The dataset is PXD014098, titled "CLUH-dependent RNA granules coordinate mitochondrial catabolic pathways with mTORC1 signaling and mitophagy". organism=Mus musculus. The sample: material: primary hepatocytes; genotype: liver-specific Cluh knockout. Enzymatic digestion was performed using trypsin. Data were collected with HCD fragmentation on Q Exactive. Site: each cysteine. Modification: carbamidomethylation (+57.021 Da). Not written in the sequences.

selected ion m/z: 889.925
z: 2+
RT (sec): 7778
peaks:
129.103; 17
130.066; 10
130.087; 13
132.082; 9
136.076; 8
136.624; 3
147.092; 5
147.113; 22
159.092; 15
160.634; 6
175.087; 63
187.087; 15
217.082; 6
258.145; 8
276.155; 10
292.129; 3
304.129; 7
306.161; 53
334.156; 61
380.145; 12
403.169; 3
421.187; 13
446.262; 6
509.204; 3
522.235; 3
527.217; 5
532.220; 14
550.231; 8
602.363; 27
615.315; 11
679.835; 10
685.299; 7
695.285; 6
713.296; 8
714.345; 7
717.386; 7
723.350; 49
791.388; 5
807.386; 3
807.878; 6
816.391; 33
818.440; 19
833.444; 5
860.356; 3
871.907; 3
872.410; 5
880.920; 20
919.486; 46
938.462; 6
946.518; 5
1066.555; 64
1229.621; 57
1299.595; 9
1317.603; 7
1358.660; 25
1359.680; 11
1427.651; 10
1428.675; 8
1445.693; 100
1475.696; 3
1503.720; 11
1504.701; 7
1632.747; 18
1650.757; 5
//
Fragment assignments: 129.103 = y1-H2O, 130.087 = y1-NH3, 136.076 = Y immonium, 147.113 = y1, 159.092 = W immonium, 217.082 = internal SE, 258.145 = y2-H2O, 276.155 = y2, 306.161 = a2, 334.156 = b2, 380.145 = internal SEY, 421.187 = b3, 446.262 = y4, 522.235 = a4, 527.217 = internal SEYF, 532.220 = b4-H2O, 550.231 = b4, 602.363 = y5, 615.315 = y10++, 679.835 = y11++, 685.299 = a5, 695.285 = b5-H2O, 713.296 = b5, 714.345 = y12-H2O++, 717.386 = y6, 723.350 = y12++, 807.386 = y13-H2O++, 816.391 = y13++, 818.440 = y7, 860.356 = b6, 880.920 = parent-H2O++, 919.486 = y8, 1066.555 = y9, 1229.621 = y10, 1358.660 = y11, 1428.675 = y12-NH3, 1445.693 = y12, 1632.747 = b13
Candidates: {"FWSEYFTTDRGLEK": 0.99}
Molecular formula: C83H115N19O25; Calculated mass: 1777.8312 Da; Explained intensity: 78%; Backbone bonds with an ion: 12 of 13; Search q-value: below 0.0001; Residues whose order the peaks leave open: G11-L12